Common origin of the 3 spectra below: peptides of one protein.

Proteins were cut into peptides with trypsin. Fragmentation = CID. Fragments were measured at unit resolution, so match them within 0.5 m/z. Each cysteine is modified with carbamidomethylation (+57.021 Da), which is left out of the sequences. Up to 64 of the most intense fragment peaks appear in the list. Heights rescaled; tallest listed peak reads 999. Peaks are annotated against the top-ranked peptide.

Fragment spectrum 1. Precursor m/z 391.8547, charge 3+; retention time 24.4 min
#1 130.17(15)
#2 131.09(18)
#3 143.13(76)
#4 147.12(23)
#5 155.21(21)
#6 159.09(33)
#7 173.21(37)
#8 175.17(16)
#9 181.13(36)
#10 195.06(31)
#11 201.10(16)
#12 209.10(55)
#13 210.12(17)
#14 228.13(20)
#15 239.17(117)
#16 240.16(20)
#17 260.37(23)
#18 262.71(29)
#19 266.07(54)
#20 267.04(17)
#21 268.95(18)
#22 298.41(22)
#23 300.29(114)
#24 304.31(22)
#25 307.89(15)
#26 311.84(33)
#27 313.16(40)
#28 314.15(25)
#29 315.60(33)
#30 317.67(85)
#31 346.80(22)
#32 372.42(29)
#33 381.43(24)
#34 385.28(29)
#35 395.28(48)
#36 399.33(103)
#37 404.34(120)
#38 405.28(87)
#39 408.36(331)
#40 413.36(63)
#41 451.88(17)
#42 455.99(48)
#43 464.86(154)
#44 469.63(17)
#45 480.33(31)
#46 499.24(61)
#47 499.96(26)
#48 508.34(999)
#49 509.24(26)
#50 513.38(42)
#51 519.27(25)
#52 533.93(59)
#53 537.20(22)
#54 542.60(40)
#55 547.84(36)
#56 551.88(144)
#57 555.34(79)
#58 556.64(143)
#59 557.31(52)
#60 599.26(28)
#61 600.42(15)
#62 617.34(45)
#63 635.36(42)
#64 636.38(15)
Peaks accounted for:
y5 599.26
y5++ 300.29
y7++ +SE 408.36
y8++ +I 464.86
y9++ +S 508.34
y10++ +S 551.88
b2 +AS 159.09
y7-H2O++ 399.33
Suggested sequence: ASSISEGHTER (firm, 99%)

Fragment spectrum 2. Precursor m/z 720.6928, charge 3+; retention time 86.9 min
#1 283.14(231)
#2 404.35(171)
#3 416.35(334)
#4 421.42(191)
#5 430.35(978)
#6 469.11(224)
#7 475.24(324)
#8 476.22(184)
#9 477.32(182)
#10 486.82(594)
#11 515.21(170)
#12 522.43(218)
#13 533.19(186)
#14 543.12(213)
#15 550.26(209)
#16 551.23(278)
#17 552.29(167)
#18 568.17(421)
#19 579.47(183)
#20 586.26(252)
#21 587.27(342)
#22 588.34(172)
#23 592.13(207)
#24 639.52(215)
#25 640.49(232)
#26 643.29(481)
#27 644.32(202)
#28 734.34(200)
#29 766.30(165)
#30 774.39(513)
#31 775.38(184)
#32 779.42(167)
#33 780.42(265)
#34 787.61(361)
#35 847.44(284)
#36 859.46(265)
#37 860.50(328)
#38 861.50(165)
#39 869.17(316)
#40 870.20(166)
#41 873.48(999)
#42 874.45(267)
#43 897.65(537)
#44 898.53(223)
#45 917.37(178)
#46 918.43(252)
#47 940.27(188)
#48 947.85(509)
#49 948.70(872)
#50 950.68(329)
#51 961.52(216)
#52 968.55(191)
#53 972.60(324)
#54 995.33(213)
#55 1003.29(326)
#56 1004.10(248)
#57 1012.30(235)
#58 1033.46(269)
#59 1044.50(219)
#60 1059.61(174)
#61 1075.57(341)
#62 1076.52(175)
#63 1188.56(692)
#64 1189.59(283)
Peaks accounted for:
y4 587.27
y5 +F 734.34
y6 +I 847.44
y7 +N 961.52
y8 +N 1075.57
y9 +I 1188.56
y15++ 897.65
y16++ +T 947.85
y17++ +Q 1012.30
b5 551.23
b8 +GNH 859.46
b8++ 430.35
b9 +I 972.60
b9++ 486.82
b10++ +I 543.12
b14++ 787.61
b15++ +Y 869.17
b16++ +Y 950.68
b5-H2O 533.19
y4 iso1 588.34
y8 iso1 1076.52
y9 iso1 1189.59
Suggested sequence: HQTPSGNHIINNIFYYNK (firm, 99%)

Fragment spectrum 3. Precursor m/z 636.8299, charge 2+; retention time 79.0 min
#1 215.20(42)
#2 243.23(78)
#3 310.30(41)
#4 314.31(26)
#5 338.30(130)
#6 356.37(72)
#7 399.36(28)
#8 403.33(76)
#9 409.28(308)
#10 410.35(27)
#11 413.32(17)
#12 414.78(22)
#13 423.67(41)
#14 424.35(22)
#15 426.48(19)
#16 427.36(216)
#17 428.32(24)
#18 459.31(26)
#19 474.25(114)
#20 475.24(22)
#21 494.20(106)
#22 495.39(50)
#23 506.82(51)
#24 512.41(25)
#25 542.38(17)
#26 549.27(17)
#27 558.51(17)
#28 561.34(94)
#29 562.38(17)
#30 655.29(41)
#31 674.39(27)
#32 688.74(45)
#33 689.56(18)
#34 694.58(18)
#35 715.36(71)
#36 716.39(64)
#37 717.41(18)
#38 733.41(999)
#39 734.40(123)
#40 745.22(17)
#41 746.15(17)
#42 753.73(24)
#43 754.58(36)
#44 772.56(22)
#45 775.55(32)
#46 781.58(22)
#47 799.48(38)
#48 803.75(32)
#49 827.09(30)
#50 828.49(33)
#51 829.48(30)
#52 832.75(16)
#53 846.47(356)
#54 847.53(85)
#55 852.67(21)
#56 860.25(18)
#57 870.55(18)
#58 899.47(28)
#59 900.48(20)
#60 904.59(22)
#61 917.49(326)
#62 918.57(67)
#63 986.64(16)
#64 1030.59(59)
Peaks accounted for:
y3 +NNR 403.33
y4 +A 474.25
y5 +S 561.34
y7 +DG 733.41
y8 +I 846.47
y9 +A 917.49
y9++ 459.31
y10 +I 1030.59
b2 +EL 243.23
b3 +I 356.37
b4 +A 427.36
b6 +ID 655.29
b8 +GS 799.48
b9 +A 870.55
y7-H2O 715.36
y8-H2O 828.49
y9-H2O 899.47
b3-H2O 338.30
b4-H2O 409.28
a2 215.20
a4 399.36
a5 512.41
b4-H2O iso1 410.35
b4 iso1 428.32
y4 iso1 475.24
y5 iso1 562.38
y7 iso1 734.40
y8 iso1 847.53
y9 iso1 918.57
Suggested sequence: ELIAIDGSANNR (firm, 99%)

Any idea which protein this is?
Right handed beta helix domain-containing protein (Bd1141, Q6MNU3, Bdellovibrio bacteriovorus).

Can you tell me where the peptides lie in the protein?
ASSISEGHTER (158-168), ELIAIDGSANNR (241-252), HQTPSGNHIINNIFYYNK (280-297).

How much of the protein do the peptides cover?
41 of 546 residues covered (8%).